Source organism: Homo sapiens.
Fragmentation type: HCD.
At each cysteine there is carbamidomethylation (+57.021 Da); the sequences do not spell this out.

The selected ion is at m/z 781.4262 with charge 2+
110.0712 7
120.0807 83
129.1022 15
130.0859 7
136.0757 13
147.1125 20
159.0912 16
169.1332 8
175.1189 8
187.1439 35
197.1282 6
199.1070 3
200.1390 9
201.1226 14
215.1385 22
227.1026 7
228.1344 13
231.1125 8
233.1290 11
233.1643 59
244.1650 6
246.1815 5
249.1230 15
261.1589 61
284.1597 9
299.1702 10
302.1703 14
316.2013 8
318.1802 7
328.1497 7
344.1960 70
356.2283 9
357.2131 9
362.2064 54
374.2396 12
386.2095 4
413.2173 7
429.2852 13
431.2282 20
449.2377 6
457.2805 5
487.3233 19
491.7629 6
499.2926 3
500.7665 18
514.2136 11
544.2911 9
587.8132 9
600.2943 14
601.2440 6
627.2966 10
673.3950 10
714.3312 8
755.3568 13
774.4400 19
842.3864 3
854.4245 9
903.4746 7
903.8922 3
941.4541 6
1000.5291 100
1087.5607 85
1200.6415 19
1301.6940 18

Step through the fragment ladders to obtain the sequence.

Converting the precursor at m/z 781.4262 (2+) to neutral mass gives 1560.838 Da.

y ions, from the C-terminus, starting at water plus a proton (19.018):
y1 147.1125: +128.0947 = K
y2 246.1815: +99.0690 = V
y3 374.2396: +128.0581 = Q
y4 487.3233: +113.0837 = L/I
y? 774.4400: +287.1167 = a gap that fits T + W (order open)
y? 903.4746: +129.0346 = E
y? 1000.5291: +97.0545 = P
y? 1087.5607: +87.0316 = S
y? 1200.6415: +113.0808 = L/I
y? 1301.6940: +101.0525 = T
Subtracting the last y ion from MH+: 260.15 = a gap that fits F + L/I (order open)

b ladder, starting at 1.007 for a proton, read from the N-terminus:
b2 261.1589: +260.1516 = a gap that fits F + L/I (order open)
b3 362.2064: +101.0475 = T

Reading, N- to C-terminus: [260.1516]TLSPE[287.1167]LQVK (unresolved stretches are given as masses). Read L as L or I.

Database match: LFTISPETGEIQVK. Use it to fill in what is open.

LF accounts for the 260.1516 gap (calc. 260.152).
TGE accounts for the 287.1167 gap (calc. 287.112).
Whole peptide: calculated 1560.840 Da, measured 1560.838.

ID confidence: very strong
Annotated peaks: 120.0807 F immonium | 129.1022 y1-H2O | 130.0859 y1-NH3 | 147.1125 y1 | 187.1439 int(TI-CO) | 197.1282 int(TI-H2O) | 199.1070 int(PE-CO) | 200.1390 int(QV-CO) | 201.1226 int(IS) | 215.1385 int(TI) | 227.1026 int(PE) | 228.1344 int(QV) | 231.1125 int(FT-H2O) | 233.1643 a2 | 246.1815 y2 | 249.1230 int(FT) | 261.1589 b2 | 284.1597 int(TIS-H2O) | 302.1703 int(TIS) | 328.1497 int(PET) | 344.1960 b3-H2O | 356.2283 y3-H2O | 357.2131 y3-NH3 | 362.2064 b3 | 374.2396 y3 | 449.2377 int(FTIS) | 457.2805 b4-H2O | 487.3233 y4 | 491.7629 y9-H2O(2+) | 500.7665 y9(2+) | 514.2136 int(PETGE) | 627.2966 int(PETGEI) | 774.4400 y7 | 903.4746 y8 | 1000.5291 y9 | 1087.5607 y10 | 1200.6415 y11 | 1301.6940 y12